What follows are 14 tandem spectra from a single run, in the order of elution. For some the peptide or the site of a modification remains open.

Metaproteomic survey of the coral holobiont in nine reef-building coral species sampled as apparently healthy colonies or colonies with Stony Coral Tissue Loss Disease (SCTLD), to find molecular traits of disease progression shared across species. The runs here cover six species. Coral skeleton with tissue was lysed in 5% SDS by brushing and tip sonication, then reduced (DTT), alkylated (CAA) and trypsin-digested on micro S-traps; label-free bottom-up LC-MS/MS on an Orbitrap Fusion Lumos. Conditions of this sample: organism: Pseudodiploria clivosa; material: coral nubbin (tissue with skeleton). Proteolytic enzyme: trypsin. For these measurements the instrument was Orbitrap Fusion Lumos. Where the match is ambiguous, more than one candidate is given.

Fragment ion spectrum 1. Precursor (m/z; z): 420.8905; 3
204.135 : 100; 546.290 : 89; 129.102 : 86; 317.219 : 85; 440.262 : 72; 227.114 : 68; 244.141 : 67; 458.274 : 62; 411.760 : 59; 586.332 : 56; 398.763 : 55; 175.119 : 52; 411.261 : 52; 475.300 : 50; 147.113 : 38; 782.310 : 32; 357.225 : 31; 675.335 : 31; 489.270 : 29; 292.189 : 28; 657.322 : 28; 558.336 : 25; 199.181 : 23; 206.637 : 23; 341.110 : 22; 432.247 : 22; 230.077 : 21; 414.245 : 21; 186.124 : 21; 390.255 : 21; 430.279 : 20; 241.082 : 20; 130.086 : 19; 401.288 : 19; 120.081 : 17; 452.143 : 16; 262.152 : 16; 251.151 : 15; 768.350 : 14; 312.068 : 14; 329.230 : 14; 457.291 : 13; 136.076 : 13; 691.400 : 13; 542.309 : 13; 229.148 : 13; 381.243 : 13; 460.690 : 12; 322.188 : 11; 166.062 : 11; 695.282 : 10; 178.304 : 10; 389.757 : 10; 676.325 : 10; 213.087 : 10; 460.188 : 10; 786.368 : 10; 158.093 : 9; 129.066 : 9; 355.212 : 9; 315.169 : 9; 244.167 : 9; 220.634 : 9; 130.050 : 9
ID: unidentified
Precursor neutral mass: 1259.650 Da

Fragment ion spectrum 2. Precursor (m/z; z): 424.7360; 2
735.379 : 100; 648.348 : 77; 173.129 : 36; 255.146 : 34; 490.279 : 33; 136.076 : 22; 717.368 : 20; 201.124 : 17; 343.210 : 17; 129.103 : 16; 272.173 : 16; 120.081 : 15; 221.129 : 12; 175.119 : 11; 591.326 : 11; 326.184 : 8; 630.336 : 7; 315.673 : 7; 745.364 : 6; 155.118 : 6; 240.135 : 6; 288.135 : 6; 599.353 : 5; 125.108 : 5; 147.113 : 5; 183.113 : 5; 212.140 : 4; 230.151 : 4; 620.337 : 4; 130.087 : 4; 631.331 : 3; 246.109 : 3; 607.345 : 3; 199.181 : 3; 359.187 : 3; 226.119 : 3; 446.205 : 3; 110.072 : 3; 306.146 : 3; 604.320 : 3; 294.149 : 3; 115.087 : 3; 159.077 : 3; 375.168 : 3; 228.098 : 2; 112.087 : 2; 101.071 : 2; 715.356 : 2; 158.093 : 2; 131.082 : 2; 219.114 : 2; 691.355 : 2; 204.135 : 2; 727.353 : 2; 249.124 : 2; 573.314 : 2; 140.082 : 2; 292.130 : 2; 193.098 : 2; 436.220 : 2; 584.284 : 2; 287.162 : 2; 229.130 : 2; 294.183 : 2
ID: LSGTFAPR
P(correct): 99%
Precursor neutral mass: 847.457 Da
Matched peaks:
175.119 → y(1)
272.173 → y(2)
343.210 → y(3)
490.279 → y(4)
591.326 → y(5)
648.348 → y(6)
735.379 → y(7)
201.124 → b(2)
158.093 → y(1)-NH3
255.146 → y(2)-NH3
326.184 → y(3)-NH3
573.314 → y(5)-H2O
287.162 → y(5)-H2O++
630.336 → y(6)-H2O
315.673 → y(6)-H2O++
717.368 → y(7)-H2O
183.113 → b(2)-H2O
240.135 → b(3)-H2O
173.129 → a(2)
230.151 → a(3)
131.082 → internal GT-CO
159.077 → internal GT
219.114 → internal FA
221.129 → internal TF-CO
228.098 → internal SGT-H2O
246.109 → internal SGT
249.124 → internal TF
288.135 → internal GTF-H2O
306.146 → internal GTF
112.087 → Imm-R-NH3
120.081 → Imm-F

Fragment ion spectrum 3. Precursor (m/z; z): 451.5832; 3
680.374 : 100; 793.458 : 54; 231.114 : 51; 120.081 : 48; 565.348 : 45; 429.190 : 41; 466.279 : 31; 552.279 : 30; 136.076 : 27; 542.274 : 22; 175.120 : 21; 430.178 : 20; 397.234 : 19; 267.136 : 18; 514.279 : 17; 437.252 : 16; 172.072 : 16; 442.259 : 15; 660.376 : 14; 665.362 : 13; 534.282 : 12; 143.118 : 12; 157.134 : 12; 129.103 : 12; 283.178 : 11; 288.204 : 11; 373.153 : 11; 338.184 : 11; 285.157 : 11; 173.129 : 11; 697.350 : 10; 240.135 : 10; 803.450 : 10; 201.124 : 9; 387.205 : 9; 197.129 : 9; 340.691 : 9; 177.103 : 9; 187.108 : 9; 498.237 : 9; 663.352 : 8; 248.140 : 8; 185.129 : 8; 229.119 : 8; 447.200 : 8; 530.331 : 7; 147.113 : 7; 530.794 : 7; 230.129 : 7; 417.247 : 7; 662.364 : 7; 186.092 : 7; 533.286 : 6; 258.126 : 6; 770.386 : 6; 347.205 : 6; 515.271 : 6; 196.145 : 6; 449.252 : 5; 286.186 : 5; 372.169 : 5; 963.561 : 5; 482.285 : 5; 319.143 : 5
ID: no reliable match
Precursor neutral mass: 1351.728 Da

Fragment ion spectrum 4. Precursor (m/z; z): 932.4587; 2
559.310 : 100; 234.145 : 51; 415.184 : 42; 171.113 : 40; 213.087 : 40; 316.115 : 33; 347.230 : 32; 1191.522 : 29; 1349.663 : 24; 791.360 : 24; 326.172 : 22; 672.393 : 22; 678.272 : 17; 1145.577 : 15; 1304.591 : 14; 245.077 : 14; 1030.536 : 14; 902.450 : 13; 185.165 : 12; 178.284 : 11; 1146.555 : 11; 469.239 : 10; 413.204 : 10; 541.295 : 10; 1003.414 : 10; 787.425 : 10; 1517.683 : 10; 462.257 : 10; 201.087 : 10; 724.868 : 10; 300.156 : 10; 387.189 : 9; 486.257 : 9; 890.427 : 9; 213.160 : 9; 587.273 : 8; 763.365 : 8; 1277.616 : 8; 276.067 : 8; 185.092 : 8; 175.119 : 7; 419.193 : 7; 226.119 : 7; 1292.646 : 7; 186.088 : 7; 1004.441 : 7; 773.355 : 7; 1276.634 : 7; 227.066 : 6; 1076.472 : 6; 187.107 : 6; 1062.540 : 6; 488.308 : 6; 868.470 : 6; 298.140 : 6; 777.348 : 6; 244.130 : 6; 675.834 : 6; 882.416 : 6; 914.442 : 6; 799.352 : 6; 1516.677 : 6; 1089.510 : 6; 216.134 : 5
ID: VAEDVGFDKN(deam)DIPDLSK as its M+1 isotope
P(correct): 90%
Precursor neutral mass: 1862.903 Da (M+1 peak)
Matched peaks:
234.145 → y(2)
347.230 → y(3)
462.257 → y(4)
559.310 → y(5)
672.393 → y(6)
787.425 → y(7)
902.450 → y(8)
1030.536 → y(9)
1145.577 → y(10)
1292.646 → y(11)
1349.663 → y(12)
724.868 → y(13)++
882.416 → y(16)++
171.113 → b(2)
300.156 → b(3)
415.184 → b(4)
1191.522 → b(11)
1516.677 → b(14)
216.134 → y(2)-H2O
541.295 → y(5)-H2O
387.189 → a(4)
185.092 → internal PD-CO
201.087 → internal AE
213.087 → internal PD
227.066 → internal ED-H2O
244.130 → internal DK
245.077 → internal ED
316.115 → internal AED
326.172 → internal DIP
413.204 → internal PDLS
419.193 → internal DVGF
1517.683 → b(14) isotope

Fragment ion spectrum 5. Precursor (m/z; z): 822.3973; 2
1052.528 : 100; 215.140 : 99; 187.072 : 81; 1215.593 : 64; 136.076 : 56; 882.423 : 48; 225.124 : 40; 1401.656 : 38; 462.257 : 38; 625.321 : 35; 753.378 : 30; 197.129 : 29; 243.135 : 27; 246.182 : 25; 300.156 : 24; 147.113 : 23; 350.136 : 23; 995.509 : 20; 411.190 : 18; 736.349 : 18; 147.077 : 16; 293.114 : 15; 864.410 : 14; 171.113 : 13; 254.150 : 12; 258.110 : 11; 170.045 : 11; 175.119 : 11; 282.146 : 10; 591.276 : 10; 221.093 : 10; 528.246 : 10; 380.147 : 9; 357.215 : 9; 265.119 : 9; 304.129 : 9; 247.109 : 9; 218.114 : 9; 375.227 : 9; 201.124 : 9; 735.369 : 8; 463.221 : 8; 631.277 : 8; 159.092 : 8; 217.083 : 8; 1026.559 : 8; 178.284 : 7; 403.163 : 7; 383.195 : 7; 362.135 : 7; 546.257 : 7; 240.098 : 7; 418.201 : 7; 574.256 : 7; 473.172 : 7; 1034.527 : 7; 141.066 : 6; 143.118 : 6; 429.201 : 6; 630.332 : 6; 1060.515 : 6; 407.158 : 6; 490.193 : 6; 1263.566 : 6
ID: ELGEYGIQ(deam)QYSEVK
P(correct): 99%
Precursor neutral mass: 1642.780 Da
Matched peaks:
147.113 → y(1)
246.182 → y(2)
375.227 → y(3)
462.257 → y(4)
625.321 → y(5)
753.378 → y(6)
882.423 → y(7)
995.509 → y(8)
1052.528 → y(9)
1215.593 → y(10)
1401.656 → y(12)
243.135 → b(2)
300.156 → b(3)
429.201 → b(4)
357.215 → y(3)-H2O
735.369 → y(6)-H2O
736.349 → y(6)-NH3
864.410 → y(7)-H2O
1034.527 → y(9)-H2O
225.124 → b(2)-H2O
282.146 → b(3)-H2O
411.190 → b(4)-H2O
574.256 → b(5)-H2O
631.277 → b(6)-H2O
215.140 → a(2)
143.118 → internal LG-CO
171.113 → internal LG
187.072 → internal GE
217.083 → internal SE
221.093 → internal YG
258.110 → internal Q(deam)Q
265.119 → internal EY-CO
293.114 → internal EY
350.136 → internal GEY
362.135 → internal YSE-H2O
380.147 → internal YSE
407.158 → internal GEYG
463.221 → internal LGEY
136.076 → Imm-Y

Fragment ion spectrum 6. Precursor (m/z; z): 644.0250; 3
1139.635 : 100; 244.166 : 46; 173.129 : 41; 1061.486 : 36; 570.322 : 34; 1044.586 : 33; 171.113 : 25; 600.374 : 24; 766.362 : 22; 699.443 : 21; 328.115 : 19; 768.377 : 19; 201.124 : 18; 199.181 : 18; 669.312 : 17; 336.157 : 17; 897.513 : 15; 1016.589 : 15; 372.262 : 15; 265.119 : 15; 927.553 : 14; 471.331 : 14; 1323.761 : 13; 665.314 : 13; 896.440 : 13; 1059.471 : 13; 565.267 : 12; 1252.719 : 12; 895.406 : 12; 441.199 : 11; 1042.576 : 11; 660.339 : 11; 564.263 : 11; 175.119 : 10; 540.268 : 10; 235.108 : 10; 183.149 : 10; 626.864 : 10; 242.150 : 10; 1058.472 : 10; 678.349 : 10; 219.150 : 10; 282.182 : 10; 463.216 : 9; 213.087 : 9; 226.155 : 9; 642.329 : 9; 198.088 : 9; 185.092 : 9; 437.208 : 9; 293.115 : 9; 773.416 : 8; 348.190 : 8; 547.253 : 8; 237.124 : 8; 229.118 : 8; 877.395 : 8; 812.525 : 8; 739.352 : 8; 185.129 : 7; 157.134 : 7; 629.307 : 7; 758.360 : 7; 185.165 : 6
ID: no reliable match
Precursor neutral mass: 1929.053 Da

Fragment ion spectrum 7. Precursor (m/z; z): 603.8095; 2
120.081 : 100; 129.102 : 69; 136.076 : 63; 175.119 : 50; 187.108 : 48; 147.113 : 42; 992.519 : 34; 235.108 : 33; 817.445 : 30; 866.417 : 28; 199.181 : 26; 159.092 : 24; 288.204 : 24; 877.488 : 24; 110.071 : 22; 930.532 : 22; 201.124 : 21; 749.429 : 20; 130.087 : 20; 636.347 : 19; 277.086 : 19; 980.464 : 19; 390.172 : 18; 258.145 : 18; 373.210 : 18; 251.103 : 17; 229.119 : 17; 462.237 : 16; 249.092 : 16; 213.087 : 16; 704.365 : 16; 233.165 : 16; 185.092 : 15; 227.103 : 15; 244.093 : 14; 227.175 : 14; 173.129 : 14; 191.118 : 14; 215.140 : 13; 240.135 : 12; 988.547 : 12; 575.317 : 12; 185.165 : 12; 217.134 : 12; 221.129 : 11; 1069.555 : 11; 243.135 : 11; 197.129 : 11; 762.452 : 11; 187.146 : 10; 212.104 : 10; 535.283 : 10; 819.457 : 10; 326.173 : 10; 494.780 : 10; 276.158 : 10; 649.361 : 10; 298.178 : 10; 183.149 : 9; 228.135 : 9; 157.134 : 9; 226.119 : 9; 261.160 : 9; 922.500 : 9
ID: unidentified
Precursor neutral mass: 1205.604 Da

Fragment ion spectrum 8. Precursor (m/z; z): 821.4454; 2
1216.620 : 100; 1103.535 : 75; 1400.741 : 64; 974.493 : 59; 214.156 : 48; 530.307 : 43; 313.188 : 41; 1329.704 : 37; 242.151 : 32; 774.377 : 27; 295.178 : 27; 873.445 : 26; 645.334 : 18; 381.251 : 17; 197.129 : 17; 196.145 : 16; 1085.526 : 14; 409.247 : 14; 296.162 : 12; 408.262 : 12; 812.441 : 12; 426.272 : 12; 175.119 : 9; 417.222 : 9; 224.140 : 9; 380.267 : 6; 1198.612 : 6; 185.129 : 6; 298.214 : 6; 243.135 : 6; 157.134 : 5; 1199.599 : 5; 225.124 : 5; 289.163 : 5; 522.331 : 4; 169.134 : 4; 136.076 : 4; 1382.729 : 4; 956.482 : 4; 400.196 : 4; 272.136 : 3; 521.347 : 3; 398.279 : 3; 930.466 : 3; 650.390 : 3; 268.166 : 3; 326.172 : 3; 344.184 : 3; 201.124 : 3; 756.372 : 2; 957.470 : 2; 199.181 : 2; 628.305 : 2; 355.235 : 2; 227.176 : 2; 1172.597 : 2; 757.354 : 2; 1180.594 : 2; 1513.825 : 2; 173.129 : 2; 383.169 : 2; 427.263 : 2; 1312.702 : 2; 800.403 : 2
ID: no confident match
Precursor neutral mass: 1640.876 Da

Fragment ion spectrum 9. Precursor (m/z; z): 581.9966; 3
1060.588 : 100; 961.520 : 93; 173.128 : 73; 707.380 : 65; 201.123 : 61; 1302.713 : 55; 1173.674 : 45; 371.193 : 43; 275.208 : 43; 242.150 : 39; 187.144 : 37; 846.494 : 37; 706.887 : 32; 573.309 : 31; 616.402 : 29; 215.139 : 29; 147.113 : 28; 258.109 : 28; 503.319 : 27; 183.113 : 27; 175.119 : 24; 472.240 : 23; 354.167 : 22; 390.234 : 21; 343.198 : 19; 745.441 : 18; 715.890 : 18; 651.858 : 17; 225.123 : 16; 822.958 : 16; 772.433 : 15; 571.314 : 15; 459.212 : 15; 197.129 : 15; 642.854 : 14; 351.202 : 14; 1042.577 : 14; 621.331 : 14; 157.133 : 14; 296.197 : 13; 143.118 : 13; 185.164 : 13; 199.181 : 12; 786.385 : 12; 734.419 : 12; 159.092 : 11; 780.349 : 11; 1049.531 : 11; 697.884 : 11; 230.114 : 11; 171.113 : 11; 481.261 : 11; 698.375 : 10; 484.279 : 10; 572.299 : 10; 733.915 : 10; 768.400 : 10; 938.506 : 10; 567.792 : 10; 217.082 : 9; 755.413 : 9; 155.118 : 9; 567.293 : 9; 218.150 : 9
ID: unassigned
Precursor neutral mass: 1742.968 Da

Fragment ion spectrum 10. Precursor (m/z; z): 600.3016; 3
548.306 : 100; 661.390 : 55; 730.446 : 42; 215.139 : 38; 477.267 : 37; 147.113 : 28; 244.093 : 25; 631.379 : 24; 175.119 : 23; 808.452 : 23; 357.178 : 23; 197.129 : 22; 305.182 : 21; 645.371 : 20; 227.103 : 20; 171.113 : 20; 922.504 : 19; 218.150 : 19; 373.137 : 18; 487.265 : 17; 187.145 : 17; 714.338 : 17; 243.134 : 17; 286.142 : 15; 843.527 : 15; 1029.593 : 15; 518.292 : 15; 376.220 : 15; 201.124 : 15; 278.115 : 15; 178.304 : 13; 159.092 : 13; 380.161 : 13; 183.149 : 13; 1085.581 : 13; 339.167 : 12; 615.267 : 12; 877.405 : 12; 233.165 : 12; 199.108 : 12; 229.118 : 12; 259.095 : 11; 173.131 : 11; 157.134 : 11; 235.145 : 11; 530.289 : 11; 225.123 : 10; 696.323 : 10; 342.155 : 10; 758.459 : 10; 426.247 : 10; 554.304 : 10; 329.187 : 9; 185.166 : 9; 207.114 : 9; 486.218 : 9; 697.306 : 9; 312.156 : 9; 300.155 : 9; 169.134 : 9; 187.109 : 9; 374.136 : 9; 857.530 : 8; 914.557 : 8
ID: no confident match
Precursor neutral mass: 1797.883 Da

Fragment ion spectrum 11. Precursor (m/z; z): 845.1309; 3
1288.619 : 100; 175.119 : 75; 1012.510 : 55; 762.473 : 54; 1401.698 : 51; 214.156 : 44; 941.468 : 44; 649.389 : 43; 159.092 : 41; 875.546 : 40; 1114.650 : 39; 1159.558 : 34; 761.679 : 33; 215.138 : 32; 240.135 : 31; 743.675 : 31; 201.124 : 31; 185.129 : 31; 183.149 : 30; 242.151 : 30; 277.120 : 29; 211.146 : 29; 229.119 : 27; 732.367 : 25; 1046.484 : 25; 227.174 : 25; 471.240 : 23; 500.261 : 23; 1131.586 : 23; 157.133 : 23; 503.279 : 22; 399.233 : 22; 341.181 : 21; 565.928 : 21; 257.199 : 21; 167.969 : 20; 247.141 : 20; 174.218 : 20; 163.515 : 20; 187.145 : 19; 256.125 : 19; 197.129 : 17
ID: LAGADREIDAFELQQILTTATKK as its M+1 isotope
P(correct): 90%
Precursor neutral mass: 2532.371 Da (M+1 peak)
Matched peaks:
649.389 → y(6)
762.473 → y(7)
875.546 → y(8)
185.129 → b(2)
242.151 → b(3)
941.468 → b(9)
471.240 → b(9)++
1012.510 → b(10)
1159.558 → b(11)
1288.619 → b(12)
1401.698 → b(13)
257.199 → y(2)-H2O
1114.650 → y(10)-NH3
157.133 → a(2)
214.156 → a(3)
1131.586 → a(11)
187.145 → internal LT-CO
197.129 → internal LT-H2O
201.124 → internal ID-CO
215.138 → internal LT
227.174 → internal IL
229.119 → internal ID
277.120 → internal FE
399.233 → internal REI

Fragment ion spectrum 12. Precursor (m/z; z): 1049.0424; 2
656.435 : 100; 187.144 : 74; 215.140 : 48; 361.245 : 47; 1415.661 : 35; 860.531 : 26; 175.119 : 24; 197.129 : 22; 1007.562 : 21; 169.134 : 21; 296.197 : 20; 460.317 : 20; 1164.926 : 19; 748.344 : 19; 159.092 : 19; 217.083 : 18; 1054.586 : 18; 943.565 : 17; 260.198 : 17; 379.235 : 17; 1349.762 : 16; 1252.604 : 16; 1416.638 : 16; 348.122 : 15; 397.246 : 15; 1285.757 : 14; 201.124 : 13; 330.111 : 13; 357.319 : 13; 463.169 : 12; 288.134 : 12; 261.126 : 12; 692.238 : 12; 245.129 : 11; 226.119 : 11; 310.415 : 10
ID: TIMDTWTLQM(ox)GFPVVTIK
P(correct): 90%
Precursor neutral mass: 2096.070 Da
Matched peaks:
260.198 → y(2)
361.245 → y(3)
460.317 → y(4)
656.435 → y(6)
860.531 → y(8)
1007.562 → y(9)
1349.762 → y(12)
215.140 → b(2)
748.344 → b(6)
943.565 → y(9)-CH4SO
1285.757 → y(12)-CH4SO
197.129 → b(2)-H2O
187.144 → a(2)
201.124 → internal VT
217.083 → internal DT
245.129 → internal FP
288.134 → internal TW
296.197 → internal PVV
330.111 → internal MDT-H2O
348.122 → internal MDT
397.246 → internal PVVT
159.092 → Imm-W

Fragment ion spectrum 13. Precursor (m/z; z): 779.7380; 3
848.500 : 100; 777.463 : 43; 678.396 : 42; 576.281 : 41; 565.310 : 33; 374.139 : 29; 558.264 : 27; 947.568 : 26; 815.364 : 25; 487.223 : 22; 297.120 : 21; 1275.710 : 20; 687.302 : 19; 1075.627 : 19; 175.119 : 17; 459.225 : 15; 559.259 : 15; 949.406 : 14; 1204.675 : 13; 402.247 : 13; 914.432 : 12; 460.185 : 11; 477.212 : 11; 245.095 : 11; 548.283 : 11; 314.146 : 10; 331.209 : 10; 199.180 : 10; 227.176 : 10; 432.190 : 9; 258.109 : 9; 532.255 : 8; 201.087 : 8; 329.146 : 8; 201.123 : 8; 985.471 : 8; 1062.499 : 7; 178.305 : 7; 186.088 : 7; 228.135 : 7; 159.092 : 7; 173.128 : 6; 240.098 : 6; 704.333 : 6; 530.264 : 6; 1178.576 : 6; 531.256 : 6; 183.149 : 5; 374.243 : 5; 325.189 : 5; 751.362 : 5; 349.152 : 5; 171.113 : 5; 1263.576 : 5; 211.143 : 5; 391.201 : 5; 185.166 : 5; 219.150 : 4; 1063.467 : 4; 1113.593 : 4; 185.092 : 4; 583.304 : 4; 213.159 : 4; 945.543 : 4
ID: QGQYSPMAIE(me)E(me)QVAVIYAGVR
P(correct): 85%
Alternatives: something unlisted (confidence 15%)
Precursor neutral mass: 2336.192 Da
Matched peaks:
175.119 → y(1)
331.209 → y(3)
402.247 → y(4)
565.310 → y(5)
678.396 → y(6)
777.463 → y(7)
848.500 → y(8)
947.568 → y(9)
1075.627 → y(10)
186.088 → b(2)
314.146 → b(3)
477.212 → b(4)
548.283 → y(5)-NH3
297.120 → b(3)-NH3
460.185 → b(4)-NH3
171.113 → internal VA
185.092 → internal SP
185.166 → internal VI-CO
213.159 → internal VI
228.135 → internal QV
349.152 → internal GQY
391.201 → internal YAGV
459.225 → internal MAIE(me)

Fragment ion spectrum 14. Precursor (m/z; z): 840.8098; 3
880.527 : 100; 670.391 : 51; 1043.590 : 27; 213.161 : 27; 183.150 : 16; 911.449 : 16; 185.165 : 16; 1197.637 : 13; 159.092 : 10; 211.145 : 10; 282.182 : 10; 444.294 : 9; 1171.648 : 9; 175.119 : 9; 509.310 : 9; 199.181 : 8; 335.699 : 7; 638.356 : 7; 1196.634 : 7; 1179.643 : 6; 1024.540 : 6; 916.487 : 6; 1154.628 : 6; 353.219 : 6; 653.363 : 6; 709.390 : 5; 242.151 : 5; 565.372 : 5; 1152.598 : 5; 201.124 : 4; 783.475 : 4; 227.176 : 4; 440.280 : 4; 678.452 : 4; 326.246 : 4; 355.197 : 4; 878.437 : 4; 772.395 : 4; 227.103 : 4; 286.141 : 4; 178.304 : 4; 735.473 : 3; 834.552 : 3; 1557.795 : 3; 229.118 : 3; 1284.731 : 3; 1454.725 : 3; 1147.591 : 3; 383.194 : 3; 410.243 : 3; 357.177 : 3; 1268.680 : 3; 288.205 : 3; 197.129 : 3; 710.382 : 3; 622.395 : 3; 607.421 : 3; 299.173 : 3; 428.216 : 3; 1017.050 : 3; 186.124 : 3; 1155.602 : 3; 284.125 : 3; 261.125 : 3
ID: unknown
Precursor neutral mass: 2519.408 Da